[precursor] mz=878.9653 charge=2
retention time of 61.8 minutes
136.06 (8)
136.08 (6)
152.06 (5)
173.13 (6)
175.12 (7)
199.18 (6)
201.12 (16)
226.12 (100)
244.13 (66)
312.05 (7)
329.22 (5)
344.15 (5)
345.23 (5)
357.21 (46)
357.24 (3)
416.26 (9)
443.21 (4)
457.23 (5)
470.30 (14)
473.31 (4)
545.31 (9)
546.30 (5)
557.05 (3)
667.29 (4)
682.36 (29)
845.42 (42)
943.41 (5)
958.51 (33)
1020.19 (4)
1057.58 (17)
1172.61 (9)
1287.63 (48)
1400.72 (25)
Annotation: 136.08 [Imm-Y] | 175.12 [y1] | 226.12 [b2-H2O] | 244.13 [b2] | 329.22 [a3] | 344.15 [int(IDD)] | 345.23 [y3] | 357.21 [b3] | 416.26 [y4] | 443.21 [int(IDDV)] | 457.23 [int(LIDD)] | 470.30 [b4] | 545.31 [y5] | 682.36 [y6] | 845.42 [y7] | 958.51 [y8] | 1057.58 [y9] | 1172.61 [y10] | 1287.63 [y11] | 1400.72 [y12]
Plausible peptides:
- [Carbamyl]-SLLIDDVIYHEAAVR (very strong, 99%)
Formula: C78H125N21O25
Calculated monoisotopic mass: 1755.9155 Da
Mass error: +0.3 ppm
Bonds covered: 12 of 14
Source protein: Stalled ribosome sensor GCN1 (GCN1, Q92616)
Location: 1162-1176
Species: Homo sapiens

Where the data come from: Source species: Homo sapiens. Conditions of this sample: material: lung tissue; clinical group: lung squamous cell carcinoma tumor; method: label-free LC-MS/MS, Q Exactive, basic reversed-phase fractionation; fraction: bRPLC fraction 05. These are HCD spectra.